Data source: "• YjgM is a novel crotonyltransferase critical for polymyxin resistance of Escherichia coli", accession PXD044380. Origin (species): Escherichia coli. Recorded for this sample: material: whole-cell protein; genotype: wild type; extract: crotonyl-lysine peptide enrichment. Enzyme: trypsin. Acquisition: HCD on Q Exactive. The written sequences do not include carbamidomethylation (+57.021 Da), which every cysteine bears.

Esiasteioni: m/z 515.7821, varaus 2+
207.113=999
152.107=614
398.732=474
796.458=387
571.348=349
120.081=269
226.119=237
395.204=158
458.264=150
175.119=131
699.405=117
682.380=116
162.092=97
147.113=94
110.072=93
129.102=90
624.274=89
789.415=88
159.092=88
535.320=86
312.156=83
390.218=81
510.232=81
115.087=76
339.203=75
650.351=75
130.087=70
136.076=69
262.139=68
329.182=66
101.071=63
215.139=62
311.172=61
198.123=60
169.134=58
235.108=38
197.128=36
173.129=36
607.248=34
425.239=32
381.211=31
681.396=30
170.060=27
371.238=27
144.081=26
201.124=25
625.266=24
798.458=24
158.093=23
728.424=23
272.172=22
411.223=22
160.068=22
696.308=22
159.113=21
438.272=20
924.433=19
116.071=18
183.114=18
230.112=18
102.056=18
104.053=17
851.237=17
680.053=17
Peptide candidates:
* SFPQLK[Crotonyl]DK 99%
Mods: crotonylation on K6; Theoretical neutral mass: 1029.5495 Da; Matched intensity: 61%; Organism: Escherichia coli; Stretches of unproven order: S1-F2
Peak labels:
207.11 a2
398.73 y6^2
796.46 y6
571.35 y4
120.08 Imm-F
226.12 internal PQ
458.26 y3
699.41 y5
682.38 y5-17
147.11 y1
129.10 y1-18
312.16 internal K[Crotonyl]D
390.22 y6-17^2
339.20 internal PQL
650.35 internal PQLK[Crotonyl]D
130.09 y1-17
262.14 y2
101.07 Imm-Q
198.12 internal PQ-28
235.11 b2
425.24 internal LK[Crotonyl]D
681.40 y5-18
438.27 internal QLK[Crotonyl]